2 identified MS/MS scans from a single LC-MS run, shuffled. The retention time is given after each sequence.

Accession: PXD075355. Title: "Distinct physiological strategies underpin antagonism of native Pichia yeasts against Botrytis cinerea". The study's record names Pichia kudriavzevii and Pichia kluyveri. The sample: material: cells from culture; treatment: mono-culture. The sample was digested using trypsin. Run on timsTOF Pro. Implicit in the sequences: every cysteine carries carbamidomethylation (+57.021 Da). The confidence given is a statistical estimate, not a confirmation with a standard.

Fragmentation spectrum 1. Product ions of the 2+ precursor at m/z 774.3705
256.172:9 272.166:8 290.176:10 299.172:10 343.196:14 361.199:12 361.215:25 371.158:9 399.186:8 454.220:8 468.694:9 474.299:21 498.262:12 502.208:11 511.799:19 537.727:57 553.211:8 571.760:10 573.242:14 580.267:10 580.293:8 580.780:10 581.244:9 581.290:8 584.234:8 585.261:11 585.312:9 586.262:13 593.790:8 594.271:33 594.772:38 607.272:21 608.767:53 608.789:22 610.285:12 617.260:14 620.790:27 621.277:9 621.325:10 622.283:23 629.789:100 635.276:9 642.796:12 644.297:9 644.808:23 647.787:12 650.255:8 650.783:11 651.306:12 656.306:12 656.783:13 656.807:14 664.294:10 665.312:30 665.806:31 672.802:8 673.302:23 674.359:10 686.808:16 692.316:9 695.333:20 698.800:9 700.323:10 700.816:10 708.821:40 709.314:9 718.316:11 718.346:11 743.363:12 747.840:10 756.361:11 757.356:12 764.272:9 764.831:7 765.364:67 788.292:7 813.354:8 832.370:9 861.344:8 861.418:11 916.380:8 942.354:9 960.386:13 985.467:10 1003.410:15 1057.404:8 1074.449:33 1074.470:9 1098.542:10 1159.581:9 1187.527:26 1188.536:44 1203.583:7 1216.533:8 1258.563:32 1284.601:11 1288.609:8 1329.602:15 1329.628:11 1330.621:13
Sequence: ASGENSREENIAASL
Confidence in the match: confident
Identified fragments: y3 = 290.176; y4 = 361.215; y5 = 474.299; y11 = 1203.583; y13²⁺ = 695.333; b9 = 960.386; b10 = 1074.449; b10²⁺ = 537.727; b11 = 1187.527; b11²⁺ = 594.271; b12 = 1258.563; b12²⁺ = 629.789; b13 = 1329.602; b13²⁺ = 665.312; b14²⁺ = 708.821; y3-H2O = 272.166; y4-H2O = 343.196; y11-NH3²⁺ = 593.790; y13-NH3²⁺ = 686.808; b8-H2O = 813.354; b10-NH3 = 1057.404; b11-H2O²⁺ = 585.261; b12-H2O²⁺ = 620.790; b12-NH3²⁺ = 621.277; b13-H2O²⁺ = 656.306; b13-NH3²⁺ = 656.783; precursor-H2O²⁺ = 765.364; internal NIA = 299.172; b11²⁺ M+1 = 594.772; b13-H2O²⁺ M+1 = 656.807
Elution time: 16.6 minutes

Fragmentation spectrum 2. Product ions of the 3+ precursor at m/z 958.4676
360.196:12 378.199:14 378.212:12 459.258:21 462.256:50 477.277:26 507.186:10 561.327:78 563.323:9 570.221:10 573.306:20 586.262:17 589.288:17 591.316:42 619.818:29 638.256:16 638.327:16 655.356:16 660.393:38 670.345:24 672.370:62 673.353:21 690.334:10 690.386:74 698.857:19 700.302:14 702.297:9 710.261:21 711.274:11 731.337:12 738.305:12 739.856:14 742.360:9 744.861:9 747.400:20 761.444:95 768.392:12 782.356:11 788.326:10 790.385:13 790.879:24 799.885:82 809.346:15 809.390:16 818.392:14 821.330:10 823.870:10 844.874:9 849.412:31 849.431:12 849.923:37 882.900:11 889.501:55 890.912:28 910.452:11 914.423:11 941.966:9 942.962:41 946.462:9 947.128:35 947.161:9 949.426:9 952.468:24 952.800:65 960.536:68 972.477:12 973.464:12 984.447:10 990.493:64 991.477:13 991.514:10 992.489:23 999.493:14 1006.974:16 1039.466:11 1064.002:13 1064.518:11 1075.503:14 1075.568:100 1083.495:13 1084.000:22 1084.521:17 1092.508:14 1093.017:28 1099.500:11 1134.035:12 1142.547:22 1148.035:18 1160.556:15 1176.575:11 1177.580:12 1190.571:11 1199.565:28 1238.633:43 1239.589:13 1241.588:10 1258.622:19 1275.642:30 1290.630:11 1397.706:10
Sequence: IYTVNVGNEWVN[Deamidated]SGTYDAQTVVDTVK
Confidence in the match: fairly confident
Identified fragments: y4 = 462.256; y5 = 561.327; y6 = 660.393; y7 = 761.444; y8 = 889.501; y9 = 960.536; y10 = 1075.568; y11 = 1238.633; y11²⁺ = 619.818; y12²⁺ = 670.345; y13²⁺ = 698.857; y14²⁺ = 742.360; y15²⁺ = 799.885; y16²⁺ = 849.412; y18²⁺ = 1006.974; y19²⁺ = 1064.002; y20²⁺ = 1092.508; b3 = 378.199; b4 = 477.277; b5 = 591.316; b6 = 690.386; b7 = 747.400; b9 = 990.493; b10 = 1176.575; b11 = 1275.642; y13-NH3²⁺ = 690.334; y15-H2O²⁺ = 790.879; y20-H2O²⁺ = 1083.495; y20-NH3²⁺ = 1084.000; y22-NH3²⁺ = 1190.571; y23-H2O²⁺ = 1239.589; y24-NH3²⁺ = 1290.630; b3-H2O = 360.196; b4-H2O = 459.258; b5-H2O = 573.306; b6-H2O = 672.370; b6-NH3 = 673.353; b9-H2O = 972.477; b9-NH3 = 973.464; b11-NH3 = 1258.622; a5 = 563.323; precursor-H2O³⁺ = 952.468; precursor-NH3³⁺ = 952.800; y20²⁺ M+1 = 1093.017; b10 M+1 = 1177.580
Elution time: 24.3 minutes